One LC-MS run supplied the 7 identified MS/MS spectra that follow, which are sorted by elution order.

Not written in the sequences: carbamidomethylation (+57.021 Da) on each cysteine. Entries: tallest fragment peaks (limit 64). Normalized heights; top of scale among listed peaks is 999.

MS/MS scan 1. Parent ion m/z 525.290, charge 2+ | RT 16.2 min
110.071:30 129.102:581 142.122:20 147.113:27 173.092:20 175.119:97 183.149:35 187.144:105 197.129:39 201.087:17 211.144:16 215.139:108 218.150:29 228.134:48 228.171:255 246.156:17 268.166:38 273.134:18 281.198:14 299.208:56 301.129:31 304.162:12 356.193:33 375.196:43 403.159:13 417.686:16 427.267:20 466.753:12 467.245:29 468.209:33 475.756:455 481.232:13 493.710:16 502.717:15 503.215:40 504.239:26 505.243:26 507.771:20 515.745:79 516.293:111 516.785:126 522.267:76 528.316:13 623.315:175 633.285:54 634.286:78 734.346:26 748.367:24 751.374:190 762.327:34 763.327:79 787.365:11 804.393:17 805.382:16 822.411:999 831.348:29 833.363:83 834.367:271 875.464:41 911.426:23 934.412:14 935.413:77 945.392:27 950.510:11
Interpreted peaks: 175.119 y1 +R | 304.162 y2 +E | 375.196 y3 +A | 522.267 y4 +F | 623.315 y5 +T | 751.374 y6 +Q | 822.411 y7 +A | 950.510 y8 +K | 475.756 y8^2 | 228.171 b2 +VK | 299.208 b3 +A | 427.267 b4 +Q | 528.316 b5 +T | 875.464 b8 +FAE | 505.243 y4-NH3 | 734.346 y6-NH3 | 804.393 y7-H2O | 805.382 y7-NH3 | 466.753 y8-H2O^2 | 467.245 y8-NH3^2 | 211.144 b2-NH3 | 281.198 b3-H2O | 173.092 AE-CO internal | 201.087 AE internal
Proposed peptides:
1) VKAQTFAER, probability 99%
Mods: none
Calculated mass: 1048.5665 Da
Share of listed intensity explained: 52%
Looks chimeric with: LTAEEEEAR [z=2] - 215.139 b2 | 246.156 y2 | 504.239 y4 | 633.285 y5 | 762.327 y6 | 833.363 y7 | 934.412 y8

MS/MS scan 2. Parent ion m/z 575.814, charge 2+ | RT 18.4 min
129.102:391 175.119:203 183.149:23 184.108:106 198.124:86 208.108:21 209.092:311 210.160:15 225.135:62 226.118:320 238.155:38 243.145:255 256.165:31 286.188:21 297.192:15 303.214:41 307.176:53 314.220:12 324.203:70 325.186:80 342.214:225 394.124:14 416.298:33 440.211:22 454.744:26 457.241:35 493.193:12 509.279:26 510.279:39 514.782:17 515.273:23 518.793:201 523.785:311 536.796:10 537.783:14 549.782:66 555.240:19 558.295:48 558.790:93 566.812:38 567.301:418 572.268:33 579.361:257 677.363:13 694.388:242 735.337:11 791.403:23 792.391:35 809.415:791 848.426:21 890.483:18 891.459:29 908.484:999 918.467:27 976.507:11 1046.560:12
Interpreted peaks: 175.119 y1 +R | 303.214 y2 +K | 416.298 y3 +I | 579.361 y4 +Y | 694.388 y5 +D | 809.415 y6 +D | 908.484 y7 +V | 454.744 y7^2 | 518.793 y8^2 +K | 243.145 b2 +NK | 342.214 b3 +V | 457.241 b4 +D | 572.268 b5 +D | 735.337 b6 +Y | 976.507 b8 +IK | 286.188 y2-NH3 | 677.363 y5-NH3 | 791.403 y6-H2O | 792.391 y6-NH3 | 891.459 y7-NH3 | 510.279 y8-NH3^2 | 225.135 b2-H2O | 226.118 b2-NH3 | 324.203 b3-H2O | 325.186 b3-NH3 | 440.211 b4-NH3 | 555.240 b5-NH3 | 314.220 a3 | 566.812 p-H2O^2 | 567.301 p-NH3^2 | 394.124 DDY internal | 493.193 VDDY internal
Proposed peptides:
1) NKVDDYIKR, probability 99%
Mods: none
Calculated mass: 1149.6142 Da
Share of listed intensity explained: 72%

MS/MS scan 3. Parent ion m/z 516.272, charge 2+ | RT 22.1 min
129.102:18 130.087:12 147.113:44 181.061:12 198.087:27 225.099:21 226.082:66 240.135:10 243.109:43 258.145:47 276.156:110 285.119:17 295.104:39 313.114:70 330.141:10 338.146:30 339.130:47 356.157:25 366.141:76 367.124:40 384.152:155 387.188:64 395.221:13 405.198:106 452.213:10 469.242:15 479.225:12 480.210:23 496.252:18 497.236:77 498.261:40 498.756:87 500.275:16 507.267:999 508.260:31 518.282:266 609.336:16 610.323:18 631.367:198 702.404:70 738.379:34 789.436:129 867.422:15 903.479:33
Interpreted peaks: 147.113 y1 +K | 276.156 y2 +E | 405.198 y3 +E | 518.282 y4 +L | 631.367 y5 +L | 702.404 y6 +A | 789.436 y7 +S | 395.221 y7^2 | 903.479 y8 +N | 243.109 b2 +QN | 330.141 b3 +S | 129.102 y1-H2O | 130.087 y1-NH3 | 258.145 y2-H2O | 387.188 y3-H2O | 500.275 y4-H2O | 225.099 b2-H2O | 226.082 b2-NH3 | 313.114 b3-NH3 | 384.152 b4-NH3 | 496.252 b5-H2O | 497.236 b5-NH3 | 609.336 b6-H2O | 610.323 b6-NH3 | 738.379 b7-H2O | 867.422 b8-H2O | 507.267 p-H2O^2
Proposed peptides:
1) QNSALLEEK, probability 99%
Mods: none
Calculated mass: 1030.5295 Da
Share of listed intensity explained: 83%

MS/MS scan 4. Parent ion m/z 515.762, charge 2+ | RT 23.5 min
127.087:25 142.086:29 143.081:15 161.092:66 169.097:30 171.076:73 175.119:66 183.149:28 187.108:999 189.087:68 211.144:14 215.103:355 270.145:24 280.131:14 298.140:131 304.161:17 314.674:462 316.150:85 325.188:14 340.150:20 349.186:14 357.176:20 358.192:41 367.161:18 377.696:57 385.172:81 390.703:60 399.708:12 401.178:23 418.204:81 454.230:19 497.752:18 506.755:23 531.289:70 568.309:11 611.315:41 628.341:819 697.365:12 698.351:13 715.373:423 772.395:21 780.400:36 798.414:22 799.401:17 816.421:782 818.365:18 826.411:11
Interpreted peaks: 175.119 y1 +R | 304.161 y2 +E | 418.204 y3 +N | 531.289 y4 +I | 628.341 y5 +P | 314.674 y5^2 | 715.373 y6 +S | 358.192 y6^2 | 816.421 y7 +T | 215.103 b2 +DV | 316.150 b3 +T | 401.178 y3-NH3 | 611.315 y5-NH3 | 697.365 y6-H2O | 698.351 y6-NH3 | 349.186 y6-H2O^2 | 798.414 y7-H2O | 799.401 y7-NH3 | 399.708 y7-H2O^2 | 298.140 b3-H2O | 385.172 b4-H2O | 187.108 a2 | 506.755 p-H2O^2 | 161.092 TS-CO internal | 171.076 TS-H2O internal | 183.149 PI-CO internal | 189.087 TS internal | 211.144 PI internal | 325.188 PIN internal | 357.176 INE internal | 454.230 PINE internal
Proposed peptides:
1) DVTSPINER, probability 99%
Mods: none
Calculated mass: 1029.5091 Da
Share of listed intensity explained: 92%

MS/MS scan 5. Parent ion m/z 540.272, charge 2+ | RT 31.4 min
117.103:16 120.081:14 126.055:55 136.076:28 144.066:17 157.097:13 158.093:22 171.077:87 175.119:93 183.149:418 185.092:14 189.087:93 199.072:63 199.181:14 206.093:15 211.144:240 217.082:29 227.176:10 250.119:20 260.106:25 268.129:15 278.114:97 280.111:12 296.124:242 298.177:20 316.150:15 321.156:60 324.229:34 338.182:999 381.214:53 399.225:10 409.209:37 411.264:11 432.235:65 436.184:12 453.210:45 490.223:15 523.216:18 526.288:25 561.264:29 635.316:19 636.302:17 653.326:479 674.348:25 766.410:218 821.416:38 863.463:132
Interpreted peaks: 175.119 y1 +R | 338.182 y2 +Y | 453.210 y3 +D | 653.326 y5 +LS | 766.410 y6 +L | 863.463 y7 +P | 432.235 y7^2 | 217.082 b2 +ES | 158.093 y1-NH3 | 321.156 y2-NH3 | 436.184 y3-NH3 | 523.216 y4-NH3 | 635.316 y5-H2O | 636.302 y5-NH3 | 199.072 b2-H2O | 296.124 b3-H2O | 409.209 b4-H2O | 189.087 a2 | 157.097 SP-CO internal | 183.149 PL-CO internal | 185.092 SP internal | 199.181 LL-CO internal | 211.144 PL internal | 227.176 LL internal | 298.177 SPL internal | 316.150 LSD internal | 324.229 PLL internal | 526.288 PLLSD internal | 136.076 immonium Y
Proposed peptides:
1) ESPLLSDYR, probability 99%
Mods: none
Calculated mass: 1078.5295 Da
Share of listed intensity explained: 86%
Looks chimeric with: VCFLAGEER [z=2] - 260.106 b2 | 490.223 y4 | 561.264 y5 | 674.348 y6 | 821.416 y7

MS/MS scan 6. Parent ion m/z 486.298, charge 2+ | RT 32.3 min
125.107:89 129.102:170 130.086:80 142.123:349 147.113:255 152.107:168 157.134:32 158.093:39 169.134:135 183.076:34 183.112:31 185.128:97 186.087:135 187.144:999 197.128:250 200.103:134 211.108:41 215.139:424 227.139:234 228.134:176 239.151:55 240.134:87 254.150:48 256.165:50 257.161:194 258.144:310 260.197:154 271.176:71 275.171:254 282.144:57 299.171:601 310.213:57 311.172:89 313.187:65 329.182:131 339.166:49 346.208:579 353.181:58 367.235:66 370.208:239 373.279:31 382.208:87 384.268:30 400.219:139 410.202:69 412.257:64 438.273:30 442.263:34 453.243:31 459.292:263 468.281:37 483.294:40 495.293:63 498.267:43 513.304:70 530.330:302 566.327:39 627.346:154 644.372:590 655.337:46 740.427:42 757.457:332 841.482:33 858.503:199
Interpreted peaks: 147.113 y1 +K | 275.171 y2 +Q | 346.208 y3 +A | 459.292 y4 +L | 530.330 y5 +A | 644.372 y6 +N | 757.457 y7 +I | 858.503 y8 +T | 215.139 b2 +LT | 442.263 b4 +IN | 513.304 b5 +A | 129.102 y1-H2O | 130.086 y1-NH3 | 257.161 y2-H2O | 258.144 y2-NH3 | 329.182 y3-NH3 | 627.346 y6-NH3 | 740.427 y7-NH3 | 841.482 y8-NH3 | 197.128 b2-H2O | 310.213 b3-H2O | 495.293 b5-H2O | 187.144 a2 | 157.134 AL-CO internal | 158.093 NA-CO internal | 185.128 AL internal | 186.087 NA internal | 200.103 AQ internal | 228.134 IN internal | 256.165 ALA internal | 299.171 INA internal | 313.187 LAQ internal | 370.208 NALA internal | 400.219 TINA internal | 412.257 INAL internal
Proposed peptides:
1) LTINALAQK, probability 99%
Mods: none
Calculated mass: 970.5811 Da
Share of listed intensity explained: 77%

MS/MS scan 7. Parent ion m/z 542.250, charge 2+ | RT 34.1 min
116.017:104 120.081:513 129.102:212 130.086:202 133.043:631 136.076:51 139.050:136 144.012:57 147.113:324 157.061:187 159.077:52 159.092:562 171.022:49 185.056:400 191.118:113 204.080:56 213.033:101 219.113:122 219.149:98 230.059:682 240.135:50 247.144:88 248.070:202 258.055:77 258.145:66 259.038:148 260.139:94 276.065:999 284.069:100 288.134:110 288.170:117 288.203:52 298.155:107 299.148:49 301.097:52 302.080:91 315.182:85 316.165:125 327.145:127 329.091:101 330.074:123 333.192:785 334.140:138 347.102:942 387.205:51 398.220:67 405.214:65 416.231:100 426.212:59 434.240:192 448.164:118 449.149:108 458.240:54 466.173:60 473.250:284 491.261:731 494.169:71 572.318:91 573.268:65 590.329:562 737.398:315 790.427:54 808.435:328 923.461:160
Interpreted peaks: 147.113 y1 +K | 333.192 y2 +W | 434.240 y3 +T | 491.261 y4 +G | 590.329 y5 +V | 737.398 y6 +F | 808.435 y7 +A | 923.461 y8 +D | 276.065 b2 +CD | 347.102 b3 +A | 494.169 b4 +F | 129.102 y1-H2O | 130.086 y1-NH3 | 315.182 y2-H2O | 316.165 y2-NH3 | 416.231 y3-H2O | 473.250 y4-H2O | 572.318 y5-H2O | 790.427 y7-H2O | 258.055 b2-H2O | 329.091 b3-H2O | 133.043 a1 | 248.070 a2 | 466.173 a4 | 159.077 GT internal | 191.118 AF-CO internal | 219.113 AF internal | 219.149 FV-CO internal | 240.135 VGT-H2O internal | 247.144 FV internal | 258.145 VGT internal | 260.139 TW-CO internal | 288.134 TW internal | 334.140 DAF internal | 405.214 FVGT internal | 120.081 immonium F | 159.092 immonium W
Proposed peptides:
1) CDAFVGTWK, probability 99%
Mods: only the fixed ones
Calculated mass: 1082.4855 Da
Share of listed intensity explained: 75%

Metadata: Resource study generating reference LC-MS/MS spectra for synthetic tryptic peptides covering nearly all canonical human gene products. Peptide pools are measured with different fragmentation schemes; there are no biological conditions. The experiment used HCD for fragmentation. These are synthetic peptides, not a digest.